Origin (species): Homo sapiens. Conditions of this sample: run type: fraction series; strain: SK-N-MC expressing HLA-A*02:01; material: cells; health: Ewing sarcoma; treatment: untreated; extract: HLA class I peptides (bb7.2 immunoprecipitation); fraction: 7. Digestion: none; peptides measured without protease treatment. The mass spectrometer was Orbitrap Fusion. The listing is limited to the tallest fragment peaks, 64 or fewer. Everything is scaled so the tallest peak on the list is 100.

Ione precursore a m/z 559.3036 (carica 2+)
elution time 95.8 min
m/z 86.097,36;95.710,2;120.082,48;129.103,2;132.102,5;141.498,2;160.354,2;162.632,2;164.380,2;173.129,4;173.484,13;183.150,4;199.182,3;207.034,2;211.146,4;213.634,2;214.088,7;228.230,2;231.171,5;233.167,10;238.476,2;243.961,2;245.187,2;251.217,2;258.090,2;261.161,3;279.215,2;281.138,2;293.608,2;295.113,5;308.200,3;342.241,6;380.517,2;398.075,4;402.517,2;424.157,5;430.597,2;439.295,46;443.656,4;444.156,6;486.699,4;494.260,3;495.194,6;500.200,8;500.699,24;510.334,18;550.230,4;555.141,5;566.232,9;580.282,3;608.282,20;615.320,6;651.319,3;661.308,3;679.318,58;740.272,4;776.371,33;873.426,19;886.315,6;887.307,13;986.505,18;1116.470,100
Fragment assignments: 132.102 (y1) | 245.187 (y2) | 342.241 (y3) | 439.295 (y4) | 510.334 (y5) | 295.113 (b2) | 424.157 (b3) | 495.194 (b4) | 608.282 (b5) | 679.318 (b6) | 776.371 (b7) | 873.426 (b8) | 986.505 (b9) | 615.320 (b6-CH4SO) | 661.308 (b6-H2O) | 580.282 (a5) | 651.319 (a6) | 183.150 (internal PL-CO) | 211.146 (internal PL) | 308.200 (internal PPL) | 86.097 (imm(L/I)) | 120.082 (imm(F))
Suggested sequence: FM[+15.9949]EAIAPPLL [0.99]
Elemental formula: C53H84N10O14S; Precursor error: +3.3 ppm; Intensity explained: 56%; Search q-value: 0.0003; Source protein: Fatty acid synthase (FASN, P49327); Position in protein: 686-695; Protein's organism: Homo sapiens; Residues the ladder does not order: F1-M2